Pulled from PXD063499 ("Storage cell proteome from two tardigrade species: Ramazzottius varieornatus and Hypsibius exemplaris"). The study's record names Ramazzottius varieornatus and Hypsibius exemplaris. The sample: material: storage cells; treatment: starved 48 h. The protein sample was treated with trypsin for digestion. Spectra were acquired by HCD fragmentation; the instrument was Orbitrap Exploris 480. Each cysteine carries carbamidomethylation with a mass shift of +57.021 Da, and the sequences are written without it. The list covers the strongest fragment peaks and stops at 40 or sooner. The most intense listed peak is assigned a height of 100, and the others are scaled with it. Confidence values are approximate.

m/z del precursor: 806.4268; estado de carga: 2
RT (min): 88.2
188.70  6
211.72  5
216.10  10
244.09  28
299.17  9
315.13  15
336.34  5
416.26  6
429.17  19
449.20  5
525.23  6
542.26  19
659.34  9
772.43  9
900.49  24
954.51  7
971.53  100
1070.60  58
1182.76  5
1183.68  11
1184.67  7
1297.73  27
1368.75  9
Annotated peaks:
416.26 → y3 +LQR
659.34 → y5 +NE
772.43 → y6 +L
900.49 → y7 +Q
971.53 → y8 +A
1070.60 → y9 +V
1183.68 → y10 +L
1297.73 → y11 +N
1368.75 → y12 +A
244.09 → b2 +NE
315.13 → b3 +A
429.17 → b4 +N
542.26 → b5 +L
954.51 → y8-NH3
525.23 → b5-NH3
216.10 → a2
299.17 → internal ANL
Top hit: NEANLVAQLNELQR 0.99
Molecular formula: C67H114N22O24 | Calculated monoisotopic mass: 1610.8376 Da | Precursor mass error: +0.9 ppm | Matched intensity: 91% | Bonds covered: 9 of 13 | Taxon: Ramazzottius varieornatus | Precursor neutral mass: 1610.839 Da | Order not fixed by the main ion series: N1-E2, N10-E11, L12-R14